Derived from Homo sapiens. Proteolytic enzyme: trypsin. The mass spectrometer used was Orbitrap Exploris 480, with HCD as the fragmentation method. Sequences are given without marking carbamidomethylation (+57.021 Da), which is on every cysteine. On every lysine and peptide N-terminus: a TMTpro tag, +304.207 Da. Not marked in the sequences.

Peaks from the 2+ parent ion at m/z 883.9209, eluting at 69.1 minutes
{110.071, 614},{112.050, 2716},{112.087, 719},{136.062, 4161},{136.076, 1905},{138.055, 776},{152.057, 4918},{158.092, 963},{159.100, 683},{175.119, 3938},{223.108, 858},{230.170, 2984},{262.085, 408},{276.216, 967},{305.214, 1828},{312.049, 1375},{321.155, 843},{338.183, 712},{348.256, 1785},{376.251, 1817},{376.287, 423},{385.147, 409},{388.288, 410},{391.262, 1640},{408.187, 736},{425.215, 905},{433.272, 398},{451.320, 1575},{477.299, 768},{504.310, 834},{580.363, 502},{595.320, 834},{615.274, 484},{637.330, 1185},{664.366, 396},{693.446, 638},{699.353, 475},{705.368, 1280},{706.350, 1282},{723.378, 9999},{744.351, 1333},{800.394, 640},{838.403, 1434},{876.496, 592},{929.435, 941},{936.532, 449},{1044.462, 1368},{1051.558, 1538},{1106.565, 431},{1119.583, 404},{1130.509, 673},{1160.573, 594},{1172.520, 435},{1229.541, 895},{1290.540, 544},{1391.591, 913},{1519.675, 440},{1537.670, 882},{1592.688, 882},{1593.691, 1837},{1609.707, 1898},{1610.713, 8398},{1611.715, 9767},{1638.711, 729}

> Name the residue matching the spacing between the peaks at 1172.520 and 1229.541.
Here the gap is 57.021, a match for glycine (G) with its residue mass of 57.021.

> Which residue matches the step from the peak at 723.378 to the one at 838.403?
Delta = 115.025; match: aspartate (D) (residue mass 115.027).

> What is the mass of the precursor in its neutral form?
1765.827 Da, calculated as (m/z − 1.00728) × 2.

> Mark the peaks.
112.09 [imm(R-NH3)], 136.08 [imm(Y)], 158.09 [y1-NH3], 175.12 [y1], 305.21 [tag ion], 321.16 [y2-NH3], 338.18 [y2], 348.26 [a1], 376.25 [b1], 408.19 [y3-NH3], 425.22 [y3], 477.30 [b2], 595.32 [y5], 637.33 [b3], 705.37 [y6-H2O], 706.35 [y6-NH3], 723.38 [y6], 800.39 [b4], 838.40 [y7], 929.44 [b5], 1044.46 [b6], 1130.51 [y9], 1172.52 [b7], 1229.54 [b8], 1290.54 [y10], 1391.59 [y11]

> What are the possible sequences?
- ATCYEDQGISYR (prob. 99%)

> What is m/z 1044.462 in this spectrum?
m/z 1044.462: b6, the first 6 residues (ATCYED), charge 1+.

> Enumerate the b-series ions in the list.
b1, b2, b3, b4, b5, b6, b7 and b8.

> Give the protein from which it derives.
Tissue-type plasminogen activator (PLAT, P00750), residues 125 to 136.